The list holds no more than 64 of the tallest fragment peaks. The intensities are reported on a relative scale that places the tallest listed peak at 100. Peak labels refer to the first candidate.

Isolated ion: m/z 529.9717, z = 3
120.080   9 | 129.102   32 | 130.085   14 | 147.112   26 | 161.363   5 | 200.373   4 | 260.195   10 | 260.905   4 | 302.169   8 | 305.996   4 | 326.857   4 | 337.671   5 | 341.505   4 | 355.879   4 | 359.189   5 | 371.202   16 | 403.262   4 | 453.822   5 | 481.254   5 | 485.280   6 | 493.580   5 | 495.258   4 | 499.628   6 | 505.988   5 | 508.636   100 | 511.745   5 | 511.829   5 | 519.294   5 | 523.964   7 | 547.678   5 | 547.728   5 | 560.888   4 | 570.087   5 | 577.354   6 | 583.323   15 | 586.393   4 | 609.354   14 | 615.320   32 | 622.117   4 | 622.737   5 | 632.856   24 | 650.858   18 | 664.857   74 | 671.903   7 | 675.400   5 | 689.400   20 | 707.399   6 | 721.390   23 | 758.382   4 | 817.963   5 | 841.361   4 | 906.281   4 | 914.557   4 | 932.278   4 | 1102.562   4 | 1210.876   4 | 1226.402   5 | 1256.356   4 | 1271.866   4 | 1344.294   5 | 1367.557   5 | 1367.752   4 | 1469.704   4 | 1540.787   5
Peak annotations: y(1) 147.112; y(2) 260.195; y(6) 586.393; y(9) 914.557; y(11)++ 609.354; b(3) 371.202; b(5)++ 337.671; b(11)++ 615.320; b(12)++ 664.857; b(13)++ 721.390; y(1)-H2O 129.102; y(1)-NH3 130.085; y(11)-CH4SO++ 577.354; b(2)-NH3++ 120.080; precursor-CH4SO+++ 508.636; precursor-H2O+++ 523.964; internal RQTV 485.280
Plausible peptides:
1) VRDM[Oxidation]RQTVAVGVIK (probable)
PTMs: oxidation on M4 | Formula: C67H122N22O20S | Error: +0.4 ppm | Bonds covered: 6 of 13

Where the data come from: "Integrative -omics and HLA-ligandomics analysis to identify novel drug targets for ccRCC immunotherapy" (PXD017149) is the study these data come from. Sample species: Homo sapiens. Sample conditions: material: tumor tissue; clinical group: clear cell renal cell carcinoma; extract: HLA class II peptides (Tü39 and L243 immunoprecipitation). The workflow contained no protease digestion step. The measurements used LTQ Orbitrap as the mass spectrometer and HCD for fragmentation.